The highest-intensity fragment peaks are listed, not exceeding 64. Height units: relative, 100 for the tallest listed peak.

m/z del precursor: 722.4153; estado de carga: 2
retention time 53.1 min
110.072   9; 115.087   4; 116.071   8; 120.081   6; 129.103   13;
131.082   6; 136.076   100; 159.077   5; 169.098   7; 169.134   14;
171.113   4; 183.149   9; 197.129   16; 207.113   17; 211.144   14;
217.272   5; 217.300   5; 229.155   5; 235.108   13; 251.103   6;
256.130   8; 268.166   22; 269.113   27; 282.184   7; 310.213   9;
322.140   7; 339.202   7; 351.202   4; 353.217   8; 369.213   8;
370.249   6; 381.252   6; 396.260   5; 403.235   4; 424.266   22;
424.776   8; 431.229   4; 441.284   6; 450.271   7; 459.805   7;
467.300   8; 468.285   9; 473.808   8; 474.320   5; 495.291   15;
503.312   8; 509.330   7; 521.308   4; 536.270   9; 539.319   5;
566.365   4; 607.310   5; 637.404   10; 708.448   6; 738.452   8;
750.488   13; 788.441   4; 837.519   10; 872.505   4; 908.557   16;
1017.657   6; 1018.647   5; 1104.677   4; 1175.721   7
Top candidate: SAPLVAKAVAPVAYS
How sure: near certain, 99%
Formula: C67H110N16O19; Calculated mass: 1442.8133 Da; Precursor error: +1.9 ppm; Explained intensity: 66%; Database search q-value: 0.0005; Order not shown by the fragments: S1-A2, K7-A8, Y14-S15
Annotated peaks: 269.113 = y2 | 536.270 = y5 | 607.310 = y6 | 159.077 = b2 | 256.130 = b3 | 369.213 = b4 | 468.285 = b5 | 539.319 = b6 | 738.452 = b8 | 837.519 = b9 | 908.557 = b10 | 503.312 = b11^2 | 1104.677 = b12 | 1175.721 = b13 | 251.103 = y2-18 | 322.140 = y3-18 | 351.202 = b4-18 | 450.271 = b5-18 | 521.308 = b6-18 | 131.082 = a2 | 169.098 = internal-AP | 169.134 = internal-PV-28 | 171.113 = internal-VA | 183.149 = internal-PL-28 | 197.129 = internal-PV | 207.113 = internal-AY-28 | 211.144 = internal-PL | 235.108 = internal-AY | 268.166 = internal-VAP | 282.184 = internal-APL | 310.213 = internal-PLV | 339.202 = internal-AVAP | 370.249 = internal-VAKA | 381.252 = internal-APLV | 431.229 = internal-PVAY | 136.076 = imm Y

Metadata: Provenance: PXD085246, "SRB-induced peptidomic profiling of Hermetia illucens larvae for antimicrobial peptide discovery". This one is from Hermetia illucens. Sample details: material: whole larvae; time: fifth-instar larvae, 24 h after challenge; treatment: untreated control; extract: 8 M urea lysate, ultrafiltration filtrate (peptides). No protease was used to prepare these peptides. How were the spectra acquired? On Q Exactive HF-X, using HCD.